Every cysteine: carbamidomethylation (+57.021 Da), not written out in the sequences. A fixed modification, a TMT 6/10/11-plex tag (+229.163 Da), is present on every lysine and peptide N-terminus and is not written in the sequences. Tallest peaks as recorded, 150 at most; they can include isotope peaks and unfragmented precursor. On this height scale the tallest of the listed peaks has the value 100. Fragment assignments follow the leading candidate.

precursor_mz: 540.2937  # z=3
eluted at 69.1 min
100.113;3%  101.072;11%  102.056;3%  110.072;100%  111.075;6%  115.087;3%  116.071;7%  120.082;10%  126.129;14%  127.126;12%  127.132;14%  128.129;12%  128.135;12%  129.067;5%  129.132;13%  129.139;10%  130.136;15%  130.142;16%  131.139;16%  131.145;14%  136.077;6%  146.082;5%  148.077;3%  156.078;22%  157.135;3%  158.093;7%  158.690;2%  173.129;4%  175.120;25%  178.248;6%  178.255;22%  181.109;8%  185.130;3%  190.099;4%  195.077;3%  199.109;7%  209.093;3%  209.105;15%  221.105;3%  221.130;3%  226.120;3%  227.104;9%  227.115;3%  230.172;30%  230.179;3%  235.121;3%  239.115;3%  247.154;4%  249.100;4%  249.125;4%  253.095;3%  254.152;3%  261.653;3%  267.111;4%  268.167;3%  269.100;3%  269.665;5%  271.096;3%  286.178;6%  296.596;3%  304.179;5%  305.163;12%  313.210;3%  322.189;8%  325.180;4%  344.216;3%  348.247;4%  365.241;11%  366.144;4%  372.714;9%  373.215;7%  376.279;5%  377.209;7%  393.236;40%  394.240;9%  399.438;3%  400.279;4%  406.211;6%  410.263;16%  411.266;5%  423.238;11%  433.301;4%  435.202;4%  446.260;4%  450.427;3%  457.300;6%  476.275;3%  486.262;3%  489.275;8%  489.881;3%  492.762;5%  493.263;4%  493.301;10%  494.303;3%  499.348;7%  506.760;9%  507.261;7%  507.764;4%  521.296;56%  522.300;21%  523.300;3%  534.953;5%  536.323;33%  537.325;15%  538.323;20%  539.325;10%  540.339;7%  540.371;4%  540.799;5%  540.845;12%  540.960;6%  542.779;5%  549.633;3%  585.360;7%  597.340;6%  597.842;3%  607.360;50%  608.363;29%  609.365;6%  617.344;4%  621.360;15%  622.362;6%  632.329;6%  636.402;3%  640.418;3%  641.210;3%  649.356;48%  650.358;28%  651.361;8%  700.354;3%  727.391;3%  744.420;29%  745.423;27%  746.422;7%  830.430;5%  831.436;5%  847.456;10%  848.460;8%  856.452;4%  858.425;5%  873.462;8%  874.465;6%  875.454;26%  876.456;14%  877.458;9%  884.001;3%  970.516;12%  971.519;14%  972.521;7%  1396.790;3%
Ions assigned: 175.120 y1+ +R, 322.189 y2+ +F, 423.238 y3+ +T, 536.323 y4+ +L, 607.360 y5+ +A, 744.420 y6+ +H, 372.714 y6++, 873.462 y7+ +E, 970.516 y8+ +P, 393.236 b1+ +Y, 521.296 b2+ +Q, 649.356 b3+ +Q, 875.454 b5+ +PE, 506.760 b6++ +H, 158.093 y1-NH3+, 304.179 y2-H2O+, 305.163 y2-NH3+, 406.211 y3-NH3+, 727.391 y6-NH3+, 632.329 b3-NH3+, 858.425 b5-NH3+, 365.241 a1+, 493.301 a2+, 621.360 a3+, 847.456 a5+, 157.135 internal AL-CO, 181.109 internal HA-CO, 185.130 internal AL, 199.109 internal PE-CO, 209.093 internal PE-H2O, 209.105 internal HA, 221.130 internal TF-CO, 226.120 internal QP, 227.104 internal PE, 239.115 internal EH-CO, 249.100 internal EH-H2O, 249.125 internal TF, 267.111 internal EH, 268.167 internal ALT-H2O, 286.178 internal ALT, 435.202 internal PEHA, 101.072 Imm-Q, 102.056 Imm-E, 110.072 Imm-H, 120.082 Imm-F, 136.077 Imm-Y, 230.172 intact tag, 126.129 tag reporter, 127.126 tag reporter, 127.132 tag reporter, 128.129 tag reporter, 128.135 tag reporter, 129.132 tag reporter, 129.139 tag reporter, 130.136 tag reporter, 130.142 tag reporter, 131.139 tag reporter, 131.145 tag reporter, 111.075 Imm-H 13C, 373.215 y6++ 13C, 394.240 b1+ 13C, 494.303 a2+ 13C, 507.261 b6++ 13C, 507.764 b6++ 13C2, 522.300 b2+ 13C, 523.300 b2+ 13C2, 537.325 y4+ 13C, 608.363 y5+ 13C, 609.365 y5+ 13C2, 622.362 a3+ 13C, 650.358 b3+ 13C, 651.361 b3+ 13C2, 745.423 y6+ 13C, 746.422 y6+ 13C2, 848.460 a5+ 13C, 874.465 y7+ 13C, 876.456 b5+ 13C, 877.458 b5+ 13C2, 971.519 y8+ 13C, 972.521 y8+ 13C2
Assignment: YQQPEHALTFR
Estimated confidence: secure, 99%
Other contenders: n/a
Formula: C71[13C]4H112N19[15N]O20
Calculated mass: 1617.8466 Da
Mass error: +7.8 ppm
Backbone bonds with an ion: 10 of 10
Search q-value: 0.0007
Protein's organism: Desulfitobacterium hafniense
Observed mass: 1617.859 Da
Residues whose order the peaks leave open: none

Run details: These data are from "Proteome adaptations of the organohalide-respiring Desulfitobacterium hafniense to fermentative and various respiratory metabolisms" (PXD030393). Sample species: Desulfitobacterium hafniense DCB-2. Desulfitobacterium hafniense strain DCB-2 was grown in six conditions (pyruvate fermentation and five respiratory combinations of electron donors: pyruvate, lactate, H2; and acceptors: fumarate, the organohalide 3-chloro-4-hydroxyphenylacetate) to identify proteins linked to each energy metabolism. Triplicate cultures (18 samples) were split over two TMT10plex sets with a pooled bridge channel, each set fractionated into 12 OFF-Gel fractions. Sample conditions: strain: DCB-2; material: cells; extract: OFF-Gel peptide fraction; fraction: 10. Proteolytic enzyme: trypsin. Fragmentation: HCD; instrument: Orbitrap Fusion Lumos.